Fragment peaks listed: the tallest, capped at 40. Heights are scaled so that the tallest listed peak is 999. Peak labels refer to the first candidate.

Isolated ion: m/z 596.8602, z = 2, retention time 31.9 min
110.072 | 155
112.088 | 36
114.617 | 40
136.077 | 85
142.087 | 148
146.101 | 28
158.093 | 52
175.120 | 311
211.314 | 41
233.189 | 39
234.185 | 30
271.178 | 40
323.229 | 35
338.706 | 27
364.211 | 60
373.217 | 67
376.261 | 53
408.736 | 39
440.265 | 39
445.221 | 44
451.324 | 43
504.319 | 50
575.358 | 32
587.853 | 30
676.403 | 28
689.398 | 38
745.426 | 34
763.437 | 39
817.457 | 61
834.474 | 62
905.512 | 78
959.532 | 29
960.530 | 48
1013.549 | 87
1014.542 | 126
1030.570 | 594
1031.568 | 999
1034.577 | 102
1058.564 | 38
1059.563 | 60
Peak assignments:
175.120 y1+
905.512 b7+
834.474 b6+
817.457 y8+
376.261 b1+
158.093 y1-NH3+
504.319 b2+
271.178 y2-NH3+
763.437 b5+
689.398 y7+
112.088 imm R-NH3
745.426 b5-H2O+
575.358 b3+
587.853 precursor-H2O++
676.403 b4+
Best match: [+304.2071]-AQATSAALR
Conf.: secure, 99%
Mods: a TMTpro tag on the N-terminus
Molecular formula: C44[13C]7H90N14[15N]2O16
Bonds covered: 8 of 8

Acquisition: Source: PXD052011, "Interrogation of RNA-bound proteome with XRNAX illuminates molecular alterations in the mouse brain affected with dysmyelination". The sample under study is from Mus musculus. The study used XRNAX RNA-protein interactome capture after UV crosslinking of mouse brain homogenates to profile RNA-bound proteins in dysmyelinated (shiverer) brain compared with wild type, alongside whole brain proteomics. Homogenization by cryo-pulverization or Dounce homogenization was also compared. Samples were TMT-multiplexed, so each run holds several conditions. Sample conditions: material: whole brain. The enzyme used for digestion was trypsin. Note that the data were acquired on Q Exactive HF-X with HCD fragmentation.